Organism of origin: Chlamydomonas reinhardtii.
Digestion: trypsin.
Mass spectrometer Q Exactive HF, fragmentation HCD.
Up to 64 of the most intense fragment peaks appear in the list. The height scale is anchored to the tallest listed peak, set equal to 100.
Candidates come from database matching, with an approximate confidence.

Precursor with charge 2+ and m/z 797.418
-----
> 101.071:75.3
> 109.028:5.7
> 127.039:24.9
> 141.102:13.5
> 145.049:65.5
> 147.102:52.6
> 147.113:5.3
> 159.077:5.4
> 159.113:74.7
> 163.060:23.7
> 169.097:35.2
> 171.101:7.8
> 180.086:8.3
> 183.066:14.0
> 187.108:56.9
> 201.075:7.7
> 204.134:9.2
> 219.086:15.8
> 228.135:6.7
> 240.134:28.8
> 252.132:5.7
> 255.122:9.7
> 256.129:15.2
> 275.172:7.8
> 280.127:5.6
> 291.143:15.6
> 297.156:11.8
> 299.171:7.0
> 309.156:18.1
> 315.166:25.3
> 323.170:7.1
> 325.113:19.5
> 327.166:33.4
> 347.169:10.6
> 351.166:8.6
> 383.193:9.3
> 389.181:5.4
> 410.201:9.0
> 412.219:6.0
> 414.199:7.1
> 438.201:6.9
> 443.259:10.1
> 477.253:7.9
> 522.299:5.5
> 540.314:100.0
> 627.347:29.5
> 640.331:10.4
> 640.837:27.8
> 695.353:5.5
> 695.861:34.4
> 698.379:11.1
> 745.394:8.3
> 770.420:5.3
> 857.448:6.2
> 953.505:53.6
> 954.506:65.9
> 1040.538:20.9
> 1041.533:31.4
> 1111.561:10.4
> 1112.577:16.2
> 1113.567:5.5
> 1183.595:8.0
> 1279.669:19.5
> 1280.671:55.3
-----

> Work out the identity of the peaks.
147.113 → y1 +K
275.172 → y3 +GA
443.259 → y5 +PA
540.314 → y6 +P
627.347 → y7 +S
698.379 → y8 +A
953.505 → y11 +PSA
477.253 → y11(2+)
1040.538 → y12 +S
1279.669 → y15 +PAA
640.331 → y15(2+)
187.108 → b2 +SV
315.166 → b3 +Q
412.219 → b4 +P
695.353 → y16-H2O(2+)
169.097 → b2-H2O
297.156 → b3-H2O
159.113 → a2
159.077 → int. AS
228.135 → int. VQ
240.134 → int. PAA
256.129 → int. ASP
323.170 → int. PPAG
327.166 → int. PAAS
414.199 → int. PSAAS
101.071 → immonium Q

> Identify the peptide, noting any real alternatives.
  SVQPAASPSAASPPAGAK [0.99]

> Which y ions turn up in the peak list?
y1, y3, y5, y6, y7, y8, y11, y12 and y15.

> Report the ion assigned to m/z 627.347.
mz=627.347; ion=y7; description=the last 7 residues (SPPAGAK), charge 1+

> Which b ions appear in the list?
b2, b3 and b4.